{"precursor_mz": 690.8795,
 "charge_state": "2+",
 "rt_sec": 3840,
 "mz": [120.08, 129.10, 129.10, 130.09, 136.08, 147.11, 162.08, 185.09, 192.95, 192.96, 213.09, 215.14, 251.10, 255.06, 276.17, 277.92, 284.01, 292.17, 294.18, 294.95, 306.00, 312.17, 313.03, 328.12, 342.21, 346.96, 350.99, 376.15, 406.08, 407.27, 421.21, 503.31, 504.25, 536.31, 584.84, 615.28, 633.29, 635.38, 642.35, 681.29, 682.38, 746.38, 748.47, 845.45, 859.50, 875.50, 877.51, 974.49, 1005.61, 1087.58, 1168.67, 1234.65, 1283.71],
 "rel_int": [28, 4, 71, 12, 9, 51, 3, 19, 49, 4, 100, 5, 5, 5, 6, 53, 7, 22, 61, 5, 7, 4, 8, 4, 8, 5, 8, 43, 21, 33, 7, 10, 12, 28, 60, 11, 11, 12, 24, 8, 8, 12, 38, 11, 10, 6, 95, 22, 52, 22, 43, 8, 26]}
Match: PDYKELVELFK - secure, 99%
Formula: C66H101N13O19 | Theoretical neutral mass: 1379.7337 Da | Precursor error: +7.8 ppm | Matched intensity: 82% | Bond coverage: 10 of 10 | Source protein: Protein phosphatase 1 regulatory subunit 27 (PPP1R27, Q86WC6) | Organism: Homo sapiens | Measured neutral mass: 1379.744 Da
Fragment annotation: {"147.11": "y1 +K", "294.18": "y2 +F", "407.27": "y3 +L", "536.31": "y4 +E", "635.38": "y5 +V", "748.47": "y6 +L", "877.51": "y7 +E", "1005.61": "y8 +K", "503.31": "y8²⁺", "1168.67": "y9 +Y", "584.84": "y9²⁺", "1283.71": "y10 +D", "642.35": "y10²⁺", "213.09": "b2 +PD", "376.15": "b3 +Y", "504.25": "b4 +K", "633.29": "b5 +E", "746.38": "b6 +L", "845.45": "b7 +V", "974.49": "b8 +E", "1087.58": "b9 +L", "1234.65": "b10 +F", "129.10": "y1-H2O", "130.09": "y1-NH3", "276.17": "y2-H2O", "859.50": "y7-H2O", "615.28": "b5-H2O", "185.09": "a2", "292.17": "internal YK", "342.21": "internal ELV", "421.21": "internal YKE", "120.08": "imm F", "136.08": "imm Y"}

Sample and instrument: Source species: Homo sapiens. The spectra were recorded with HCD fragmentation.